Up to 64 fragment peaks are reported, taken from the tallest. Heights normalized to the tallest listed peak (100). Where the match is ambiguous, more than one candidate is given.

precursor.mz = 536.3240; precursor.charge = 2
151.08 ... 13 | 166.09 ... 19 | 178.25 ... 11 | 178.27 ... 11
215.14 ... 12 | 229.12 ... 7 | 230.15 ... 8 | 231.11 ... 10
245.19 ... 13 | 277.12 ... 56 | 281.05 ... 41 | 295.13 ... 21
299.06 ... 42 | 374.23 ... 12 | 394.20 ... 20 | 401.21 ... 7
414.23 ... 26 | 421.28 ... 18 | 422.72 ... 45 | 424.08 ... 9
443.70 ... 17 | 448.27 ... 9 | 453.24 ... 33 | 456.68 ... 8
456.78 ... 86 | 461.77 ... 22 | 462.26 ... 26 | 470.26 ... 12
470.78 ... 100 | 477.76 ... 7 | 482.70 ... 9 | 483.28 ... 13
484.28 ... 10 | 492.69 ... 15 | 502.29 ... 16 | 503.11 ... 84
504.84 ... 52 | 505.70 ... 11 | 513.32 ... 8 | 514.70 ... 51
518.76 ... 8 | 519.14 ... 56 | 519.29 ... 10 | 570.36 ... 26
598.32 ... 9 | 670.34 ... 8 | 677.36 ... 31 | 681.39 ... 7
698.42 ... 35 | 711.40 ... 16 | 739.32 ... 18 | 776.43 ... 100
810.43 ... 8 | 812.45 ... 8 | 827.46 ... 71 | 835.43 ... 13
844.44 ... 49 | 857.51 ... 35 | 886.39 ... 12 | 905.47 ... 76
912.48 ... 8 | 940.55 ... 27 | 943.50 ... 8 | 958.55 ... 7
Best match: ITKNIQELL (95%)
Modified residues: none; Molecular formula: C48H86N12O15; Theoretical neutral mass: 1070.6336 Da; Error: -0.1 ppm; Backbone bonds with an ion: 6 of 8; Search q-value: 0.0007; Neutral mass: 1070.633 Da; Stretches of unproven order: K3-I5
Marked peaks: 215.14 -> b2, 245.19 -> y2, 374.23 -> y3, 414.23 -> b7(2+), 461.77 -> b8-18(2+), 462.26 -> b8-17(2+), 470.78 -> b8(2+), 484.28 -> y4-18, 502.29 -> y4, 570.36 -> b5, 681.39 -> b6-17, 698.42 -> b6, 711.40 -> y6-18, 810.43 -> b7-17, 827.46 -> b7, 857.51 -> y7, 940.55 -> b8, 958.55 -> y8
Likely interfering peptide: ASNKYLVEF [z=2] - 166.09 -> y1, 295.13 -> y2, 394.20 -> y3, 401.21 -> b4, 670.34 -> y5, 677.36 -> b6, 776.43 -> b7, 905.47 -> b8, 912.48 -> y7

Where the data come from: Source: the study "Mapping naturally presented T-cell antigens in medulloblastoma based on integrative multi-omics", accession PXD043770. The sample is from Homo sapiens. Sample details: material: brain tumor tissue; clinical group: medulloblastoma; extract: HLA class I immunoprecipitation (W6/32). These are peptides measured without any protease digest. Note that the data were acquired on Orbitrap Fusion Lumos with CID fragmentation.